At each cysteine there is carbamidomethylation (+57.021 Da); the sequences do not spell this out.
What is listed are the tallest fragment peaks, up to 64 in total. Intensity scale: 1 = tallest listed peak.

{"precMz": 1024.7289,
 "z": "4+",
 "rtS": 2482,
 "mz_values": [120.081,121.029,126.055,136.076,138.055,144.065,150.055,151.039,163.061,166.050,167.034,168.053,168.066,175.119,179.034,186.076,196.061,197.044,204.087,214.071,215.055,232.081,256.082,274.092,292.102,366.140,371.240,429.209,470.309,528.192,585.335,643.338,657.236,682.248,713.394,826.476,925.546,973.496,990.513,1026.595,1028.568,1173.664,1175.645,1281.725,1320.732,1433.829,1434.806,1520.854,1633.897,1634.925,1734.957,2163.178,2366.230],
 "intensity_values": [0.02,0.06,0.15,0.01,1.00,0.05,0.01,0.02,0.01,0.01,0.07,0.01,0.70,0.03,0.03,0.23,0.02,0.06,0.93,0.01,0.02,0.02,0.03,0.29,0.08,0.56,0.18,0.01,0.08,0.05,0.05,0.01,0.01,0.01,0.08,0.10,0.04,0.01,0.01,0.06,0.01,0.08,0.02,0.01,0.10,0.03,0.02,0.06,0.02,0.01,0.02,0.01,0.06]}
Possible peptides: not identified
Neutral mass: 4094.886 Da

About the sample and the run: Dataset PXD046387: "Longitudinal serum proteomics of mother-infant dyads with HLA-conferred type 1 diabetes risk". Organism(s): Homo sapiens. Serum diluted in 8 M urea, reduced (DTT), alkylated (IAA), trypsin digested, SepPak desalted; 500 ng on EASY-nLC 1200 with 40 cm C18 column, Q Exactive HF, data-dependent top-15 HCD. Peptides were produced with trypsin as the protease. MS/MS on Q Exactive HF, fragmentation by HCD.